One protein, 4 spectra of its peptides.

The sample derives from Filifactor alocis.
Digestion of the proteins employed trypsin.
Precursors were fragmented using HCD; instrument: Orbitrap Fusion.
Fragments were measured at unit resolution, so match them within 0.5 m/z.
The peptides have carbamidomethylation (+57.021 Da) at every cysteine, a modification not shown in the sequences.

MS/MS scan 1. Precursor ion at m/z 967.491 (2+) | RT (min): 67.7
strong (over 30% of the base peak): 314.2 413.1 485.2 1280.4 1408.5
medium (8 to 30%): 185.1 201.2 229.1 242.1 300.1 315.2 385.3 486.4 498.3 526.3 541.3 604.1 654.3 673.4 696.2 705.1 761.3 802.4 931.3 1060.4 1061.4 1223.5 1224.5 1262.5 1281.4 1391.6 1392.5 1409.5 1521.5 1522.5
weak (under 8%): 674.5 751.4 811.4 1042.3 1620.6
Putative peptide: IAEVIQGYEEESTPLQK, high, 99%
Annotation: {"b2": 185.1, "b3": 314.2, "a4": 385.3, "b4": 413.1, "y4": 485.2, "y4+i": 486.4, "a5": 498.3, "b5": 526.3, "b6": 654.3, "y6": 673.4, "y6+i": 674.5, "y12^2": 705.1, "y13^2": 761.3, "y7": 802.4, "y14^2": 811.4, "y8": 931.3, "y9-H2O": 1042.3, "y9": 1060.4, "y9+i": 1061.4, "y10": 1223.5, "y10+i": 1224.5, "y11-H2O": 1262.5, "y11": 1280.4, "y11+i": 1281.4, "y12-NH3": 1391.6, "y12-NH3+i": 1392.5, "y12": 1408.5, "y12+i": 1409.5, "y13": 1521.5, "y13+i": 1522.5, "y14": 1620.6}

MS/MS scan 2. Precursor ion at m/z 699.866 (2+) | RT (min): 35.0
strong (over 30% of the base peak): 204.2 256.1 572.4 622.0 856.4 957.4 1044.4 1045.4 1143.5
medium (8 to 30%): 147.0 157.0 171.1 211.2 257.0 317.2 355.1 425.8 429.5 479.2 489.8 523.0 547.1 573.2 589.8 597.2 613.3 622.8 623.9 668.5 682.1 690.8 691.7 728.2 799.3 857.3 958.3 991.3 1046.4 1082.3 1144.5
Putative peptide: GVVVSTGHDTEIGK, high, 99%
Annotation: {"y1": 147.0, "b2": 157.0, "y2": 204.2, "b3": 256.1, "y3": 317.2, "b4": 355.1, "y9^2": 479.2, "y10^2": 523.0, "y11^2": 572.4, "y12^2": 622.0, "precursor-H2O^2": 690.8, "y7": 799.3, "y8": 856.4, "y8+i": 857.3, "y9": 957.4, "y9+i": 958.3, "y10": 1044.4, "y10+i": 1045.4, "b11": 1082.3, "y11": 1143.5, "y11+i": 1144.5}

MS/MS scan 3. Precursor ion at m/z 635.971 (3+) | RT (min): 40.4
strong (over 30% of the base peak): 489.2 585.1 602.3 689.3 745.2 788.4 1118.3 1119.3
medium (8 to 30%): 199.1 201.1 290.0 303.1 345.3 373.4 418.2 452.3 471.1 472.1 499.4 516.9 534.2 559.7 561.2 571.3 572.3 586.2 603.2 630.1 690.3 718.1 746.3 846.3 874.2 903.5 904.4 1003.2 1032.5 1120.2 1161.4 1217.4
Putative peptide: RAEDICEEDVSLADRK, high, 99%
Annotation: {"y2": 303.1, "y6^2": 345.3, "b6^2": 373.4, "y3": 418.2, "y8^2": 452.3, "y4-H2O": 471.1, "b4": 472.1, "y4": 489.2, "y9^2": 516.9, "b9^2": 559.7, "b5": 585.1, "b5+i": 586.2, "y5": 602.3, "precursor-H2O^3": 630.1, "y6": 689.3, "y6+i": 690.3, "y12^2": 718.1, "b6": 745.2, "b6+i": 746.3, "y7": 788.4, "a7": 846.3, "b7": 874.2, "y8": 903.5, "y8+i": 904.4, "b8": 1003.2, "y9": 1032.5, "b9": 1118.3, "b9+i": 1119.3, "y10": 1161.4, "b10": 1217.4}

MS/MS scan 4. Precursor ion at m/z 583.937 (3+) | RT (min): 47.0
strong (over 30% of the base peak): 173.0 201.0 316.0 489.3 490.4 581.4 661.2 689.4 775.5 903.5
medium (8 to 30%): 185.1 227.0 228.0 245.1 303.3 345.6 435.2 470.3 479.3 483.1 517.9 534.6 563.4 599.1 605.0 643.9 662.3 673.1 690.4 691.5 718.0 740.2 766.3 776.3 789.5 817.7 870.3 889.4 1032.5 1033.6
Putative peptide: AEDICEEDVSLADRK, high, 99%
Annotation: {"a2": 173.0, "b2": 201.0, "y4^2": 245.1, "y2": 303.3, "b3": 316.0, "y4": 489.3, "y10^2": 581.4, "y11^2": 661.2, "y6": 689.4, "y6+i": 690.4, "y12^2": 718.0, "y13-H2O^2": 766.3, "y13^2": 775.5, "y8": 903.5, "y9": 1032.5, "y9+i": 1033.6}

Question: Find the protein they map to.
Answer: P-type Ca(2+) transporter (HMPREF0389_01266, D6GT28).

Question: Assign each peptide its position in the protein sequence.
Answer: RAEDICEEDVSLADRK (178-193), AEDICEEDVSLADRK (179-193), GVVVSTGHDTEIGK (209-222), IAEVIQGYEEESTPLQK (223-239).

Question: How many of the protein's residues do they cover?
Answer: Together they cover 47 out of 904 residues (5%).